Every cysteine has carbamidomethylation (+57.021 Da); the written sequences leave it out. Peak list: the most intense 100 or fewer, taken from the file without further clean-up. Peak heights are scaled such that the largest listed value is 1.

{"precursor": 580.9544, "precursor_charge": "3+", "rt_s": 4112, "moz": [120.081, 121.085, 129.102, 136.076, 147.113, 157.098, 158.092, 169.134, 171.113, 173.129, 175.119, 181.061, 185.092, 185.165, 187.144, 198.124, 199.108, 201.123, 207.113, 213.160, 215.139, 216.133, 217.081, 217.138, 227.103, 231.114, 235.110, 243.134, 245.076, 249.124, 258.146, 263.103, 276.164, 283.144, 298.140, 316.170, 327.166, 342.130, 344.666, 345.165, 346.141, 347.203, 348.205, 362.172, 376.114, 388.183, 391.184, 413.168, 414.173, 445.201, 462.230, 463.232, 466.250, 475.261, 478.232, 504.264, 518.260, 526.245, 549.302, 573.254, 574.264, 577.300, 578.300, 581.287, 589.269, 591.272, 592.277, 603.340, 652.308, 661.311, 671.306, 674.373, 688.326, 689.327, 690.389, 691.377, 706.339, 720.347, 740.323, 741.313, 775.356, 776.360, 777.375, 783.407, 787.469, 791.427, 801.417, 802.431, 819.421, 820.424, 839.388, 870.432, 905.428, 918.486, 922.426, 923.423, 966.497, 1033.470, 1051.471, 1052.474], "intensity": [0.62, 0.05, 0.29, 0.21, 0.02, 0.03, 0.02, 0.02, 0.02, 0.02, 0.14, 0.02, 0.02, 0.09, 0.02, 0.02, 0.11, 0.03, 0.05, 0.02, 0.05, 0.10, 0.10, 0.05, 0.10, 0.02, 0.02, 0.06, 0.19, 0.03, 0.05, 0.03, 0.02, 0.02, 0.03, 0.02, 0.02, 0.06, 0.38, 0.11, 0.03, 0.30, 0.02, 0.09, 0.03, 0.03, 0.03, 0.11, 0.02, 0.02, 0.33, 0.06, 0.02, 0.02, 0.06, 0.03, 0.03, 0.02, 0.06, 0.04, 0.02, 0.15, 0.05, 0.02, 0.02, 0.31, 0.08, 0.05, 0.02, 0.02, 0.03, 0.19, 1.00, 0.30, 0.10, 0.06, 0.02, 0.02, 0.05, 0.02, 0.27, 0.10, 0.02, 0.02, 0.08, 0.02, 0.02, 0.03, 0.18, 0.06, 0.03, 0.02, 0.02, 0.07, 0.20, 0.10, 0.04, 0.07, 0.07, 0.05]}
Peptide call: SKFDVIEFSPEDATR
Conf.: 99%
Next best: -
Modifications: none
Formula: C77H117N19O27
Calculated mass: 1739.8366 Da
Precursor mass error: +2.7 ppm
Share of listed intensity explained: 79%
Protein: 2-isopropylmalate synthase (leuA, A0AAX1K392)
Organism: Streptococcus mutans
Measured neutral mass: 1739.841 Da
Stretches of unproven order: S1-K2, F3-D4
Explained peaks: immonium F 120.081 | immonium F isotope 121.085 | int(SP-28) 157.098 | y1-17 158.092 | y1 175.119 | int(SP) 185.092 | int(VI-28) 185.165 | b2-18 198.124 | b2-17 199.108 | int(FS-28) 207.113 | int(VI) 213.160 | int(IE-28) 215.139 | b2 216.133 | int(ED-28) 217.081 | int(PE) 227.103 | int(FS) 235.110 | int(IE) 243.134 | int(ED) 245.076 | int(FD) 263.103 | y2 276.164 | int(PED) 342.130 | y6(2+) 344.666 | y6(2+) isotope 345.165 | y3 347.203 | y3 isotope 348.205 | int(FDV) 362.172 | y7(2+) 388.183 | int(PEDA) 413.168 | int(PEDA) isotope 414.173 | y4-17 445.201 | y4 462.230 | y4 isotope 463.232 | b4 478.232 | b9-18(2+) 518.260 | y9(2+) 526.245 | a5 549.302 | y5-18 573.254 | b5 577.300 | b5 isotope 578.300 | y5 591.272 | y5 isotope 592.277 | y6-17 671.306 | y6 688.326 | y6 isotope 689.327 | b6 690.389 | y7 775.356 | y7 isotope 776.360 | a7 791.427 | b7-18 801.417 | b7 819.421 | b7 isotope 820.424 | y8 922.426 | y8 isotope 923.423 | b8 966.497 | y9-18 1033.470 | y9 1051.471 | y9 isotope 1052.474

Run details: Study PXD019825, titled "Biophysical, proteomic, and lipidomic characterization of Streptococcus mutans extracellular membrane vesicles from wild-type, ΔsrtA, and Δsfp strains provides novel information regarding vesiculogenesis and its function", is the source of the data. Species of origin: Streptococcus mutans serotype C. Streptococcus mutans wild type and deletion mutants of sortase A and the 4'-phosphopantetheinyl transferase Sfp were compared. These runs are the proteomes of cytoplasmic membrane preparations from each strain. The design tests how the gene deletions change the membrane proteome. Sample details: material: cytoplasmic membrane; medium: Terleckyj defined medium; genotype: srtA deletion. The enzyme used for digestion was trypsin. Measured on Q Exactive HF.